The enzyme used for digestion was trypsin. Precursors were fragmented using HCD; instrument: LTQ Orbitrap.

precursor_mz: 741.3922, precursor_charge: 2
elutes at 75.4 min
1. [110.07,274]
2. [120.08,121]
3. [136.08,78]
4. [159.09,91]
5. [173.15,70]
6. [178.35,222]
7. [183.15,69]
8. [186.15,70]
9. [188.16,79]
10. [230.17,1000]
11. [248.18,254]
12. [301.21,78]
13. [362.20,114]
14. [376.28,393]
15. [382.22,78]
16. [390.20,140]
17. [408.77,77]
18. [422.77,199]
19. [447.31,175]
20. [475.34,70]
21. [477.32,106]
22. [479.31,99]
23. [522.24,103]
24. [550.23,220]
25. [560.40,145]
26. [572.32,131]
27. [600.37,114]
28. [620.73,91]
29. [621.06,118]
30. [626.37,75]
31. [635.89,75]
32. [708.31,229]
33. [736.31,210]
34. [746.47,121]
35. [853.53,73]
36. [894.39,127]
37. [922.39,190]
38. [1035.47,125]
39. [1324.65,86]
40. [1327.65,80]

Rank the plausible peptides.
[TMT6plex]-C[Carbamidomethyl]C[Carbamidomethyl]WWLAK[TMT6plex], probability 99%

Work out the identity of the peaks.
immonium W = 159.09, intact tag = 230.17, a1 = 362.20, y1 = 376.28, b1 = 390.20, y2 = 447.31, a2 = 522.24, b2 = 550.23, y3 = 560.40, a3 = 708.31, b3 = 736.31, y4 = 746.47, a4 = 894.39, b4 = 922.39, b5 = 1035.47

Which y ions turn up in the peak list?
y1, y2, y3 and y4.

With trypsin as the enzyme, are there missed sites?
No missed sites.

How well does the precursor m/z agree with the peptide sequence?
Calculation gives m/z 741.3935, hence an error of -1.8 ppm.

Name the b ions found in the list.
b1, b2, b3, b4 and b5.